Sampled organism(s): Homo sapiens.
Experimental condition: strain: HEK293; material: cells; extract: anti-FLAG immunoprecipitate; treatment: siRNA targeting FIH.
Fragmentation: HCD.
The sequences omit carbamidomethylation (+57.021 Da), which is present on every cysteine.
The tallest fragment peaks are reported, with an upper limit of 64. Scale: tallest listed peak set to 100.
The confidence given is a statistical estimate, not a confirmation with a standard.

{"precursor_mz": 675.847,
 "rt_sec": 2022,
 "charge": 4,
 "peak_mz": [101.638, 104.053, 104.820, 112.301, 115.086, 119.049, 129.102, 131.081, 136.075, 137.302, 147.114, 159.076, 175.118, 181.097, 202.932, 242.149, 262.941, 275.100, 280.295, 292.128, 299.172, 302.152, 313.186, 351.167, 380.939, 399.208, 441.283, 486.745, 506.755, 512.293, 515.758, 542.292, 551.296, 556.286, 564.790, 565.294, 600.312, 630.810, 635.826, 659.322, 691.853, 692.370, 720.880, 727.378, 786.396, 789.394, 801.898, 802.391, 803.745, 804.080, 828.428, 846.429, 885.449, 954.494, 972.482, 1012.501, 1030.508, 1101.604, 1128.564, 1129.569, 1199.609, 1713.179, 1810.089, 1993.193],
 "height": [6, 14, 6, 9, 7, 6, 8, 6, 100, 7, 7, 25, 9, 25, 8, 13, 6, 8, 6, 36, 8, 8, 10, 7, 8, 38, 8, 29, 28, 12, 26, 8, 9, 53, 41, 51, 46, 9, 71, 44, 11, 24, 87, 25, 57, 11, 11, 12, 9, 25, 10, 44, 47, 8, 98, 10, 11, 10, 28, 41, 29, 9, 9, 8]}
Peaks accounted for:
- M immonium, 104.053
- int GT-CO, 131.081
- Y immonium, 136.075
- int GT, 159.076
- y1, 175.118
- int QI, 242.149
- b2-NH3, 275.100
- b2, 292.128
- int AAGV, 299.172
- int MGL, 302.152
- int GLAA, 313.186
- y3, 399.208
- y9(2+), 486.745
- b9-H2O(2+), 506.755
- y4, 512.293
- b9(2+), 515.758
- b10-H2O(2+), 556.286
- y11(2+), 564.790
- b10(2+), 565.294
- y12(2+), 600.312
- b11(2+), 630.810
- y13(2+), 635.826
- b12(2+), 659.322
- y14(2+), 692.370
- y15(2+), 720.880
- y6, 727.378
- y16(2+), 786.396
- b6, 789.394
- y24(3+), 803.745
- y24(3+) 13C, 804.080
- y7, 828.428
- b7, 846.429
- y8, 885.449
- y9, 972.482
- b9-H2O, 1012.501
- b9, 1030.508
- y11, 1128.564
- b10, 1129.569
- y12, 1199.609
Peptide: YQMRPLGPSVMGLAAGVSGTSQISHR
Est. probability: 0.99
Formula: C115H190N36O35S2
Backbone bonds with an ion: 17 of 25
Source protein: APC membrane recruitment protein 1 (AMER1, Q5JTC6)
Observed mass: 2699.359 Da
Residues whose order the peaks leave open: Y1-Q2, M3-L6, P8-S9, G16-V17, S21-Q22, S24-H25